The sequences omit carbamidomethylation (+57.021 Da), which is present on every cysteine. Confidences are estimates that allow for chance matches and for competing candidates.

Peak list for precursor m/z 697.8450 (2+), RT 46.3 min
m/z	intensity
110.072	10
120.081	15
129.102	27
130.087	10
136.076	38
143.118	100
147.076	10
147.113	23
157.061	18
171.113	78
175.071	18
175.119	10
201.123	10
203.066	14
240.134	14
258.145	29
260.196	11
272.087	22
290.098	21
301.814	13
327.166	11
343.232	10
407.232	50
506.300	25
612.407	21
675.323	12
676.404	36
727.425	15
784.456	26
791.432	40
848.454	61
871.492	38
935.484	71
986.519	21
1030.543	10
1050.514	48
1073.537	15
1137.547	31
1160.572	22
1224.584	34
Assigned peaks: 147.113 is y1 +K | 260.196 is y2 +L | 407.232 is y3 +M[Oxidation] | 506.300 is y4 +V | 676.404 is y6 +GL | 791.432 is y7 +N[Deamidated] | 848.454 is y8 +G | 935.484 is y9 +S | 1050.514 is y10 +D | 1137.547 is y11 +S | 1224.584 is y12 +S | 171.113 is b2 +GL | 258.145 is b3 +S | 129.102 is y1-H2O | 130.087 is y1-NH3 | 343.232 is y3-CH4SO | 612.407 is y6-CH4SO | 784.456 is y8-CH4SO | 871.492 is y9-CH4SO | 986.519 is y10-CH4SO | 1160.572 is y12-CH4SO | 240.134 is b3-H2O | 327.166 is b4-H2O | 143.118 is a2 | 147.076 is int SS-CO | 157.061 is int SS-H2O | 175.071 is int SS | 201.123 is int LS | 203.066 is int SD | 272.087 is int SSD-H2O | 290.098 is int SSD
Proposed sequence: GLSSDSGN[Deamidated]GLVM[Oxidation]LK [high, 99%]
Modified residues: deamidation on N8 and oxidation on M12; Chemical formula: C57H99N15O23S; Theoretical neutral mass: 1393.6759 Da; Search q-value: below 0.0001; Observed mass: 1393.675 Da; Order taken from the database: G1-L2, G9-L10

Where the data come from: The sample is from Sordaria macrospora. The sample: strain: R19027 (wild type); genotype: wild type; genome: PRJNA391581; material: mycelium; time: 7 days; medium: BMM liquid medium; method: trypsin digestion, pH 8. Enzyme: trypsin.